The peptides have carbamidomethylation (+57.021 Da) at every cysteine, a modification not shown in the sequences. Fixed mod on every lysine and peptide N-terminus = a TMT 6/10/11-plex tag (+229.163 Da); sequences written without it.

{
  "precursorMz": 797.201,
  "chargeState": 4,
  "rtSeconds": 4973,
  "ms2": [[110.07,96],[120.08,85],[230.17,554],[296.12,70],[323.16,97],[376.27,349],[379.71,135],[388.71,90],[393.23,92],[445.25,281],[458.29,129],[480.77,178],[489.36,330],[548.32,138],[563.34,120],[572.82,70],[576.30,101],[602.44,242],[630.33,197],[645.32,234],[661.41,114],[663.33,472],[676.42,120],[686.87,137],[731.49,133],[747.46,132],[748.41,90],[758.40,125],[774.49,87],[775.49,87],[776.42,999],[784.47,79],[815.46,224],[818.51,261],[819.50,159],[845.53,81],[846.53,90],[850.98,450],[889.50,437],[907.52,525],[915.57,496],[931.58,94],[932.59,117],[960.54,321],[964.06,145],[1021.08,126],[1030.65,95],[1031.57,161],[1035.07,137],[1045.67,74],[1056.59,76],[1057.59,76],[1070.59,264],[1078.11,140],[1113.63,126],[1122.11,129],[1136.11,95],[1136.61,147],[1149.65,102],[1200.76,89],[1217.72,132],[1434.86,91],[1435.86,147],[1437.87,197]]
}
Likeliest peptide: NTMSLLAANNLLAGLRGEAMPSELKL
Estimated confidence: near certain
PTMs: only the fixed ones | Matched intensity: 62% | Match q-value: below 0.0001 | Source protein: Glyoxylate reductase/hydroxypyruvate reductase (Grhpr, Q91Z53) | Protein positions: 303-328 | Species: Mus musculus | Residues whose order the peaks leave open: N1-M3, G14-E18, K25-L26
Explained peaks:
mz,ion
489.36,y2
602.44,y3
731.49,y4
818.51,y5
915.57,y6
458.29,y6++
815.46,y13++
850.98,y14++
907.52,y15++
964.06,y16++
1021.08,y17++
1078.11,y18++
1113.63,y19++
576.30,b3
663.33,b4
776.42,b5
889.50,b6
960.54,b7
1031.57,b8
1035.07,b18++
1070.59,b19++
1136.11,b20++
645.32,b4-H2O
758.40,b5-H2O
784.47,int PSELK
230.17,cleaved tag
1136.61,b20++ M+1

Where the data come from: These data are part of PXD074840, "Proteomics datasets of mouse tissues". Taxon: Mus musculus. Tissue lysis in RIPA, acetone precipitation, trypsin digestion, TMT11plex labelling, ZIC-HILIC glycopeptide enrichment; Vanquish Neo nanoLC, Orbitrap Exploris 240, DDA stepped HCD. Conditions of this sample: strain: C57BL/6N; sex: male and female mixed in TMT set. The proteins underwent trypsin digestion. Acquisition: HCD on Orbitrap Exploris 240.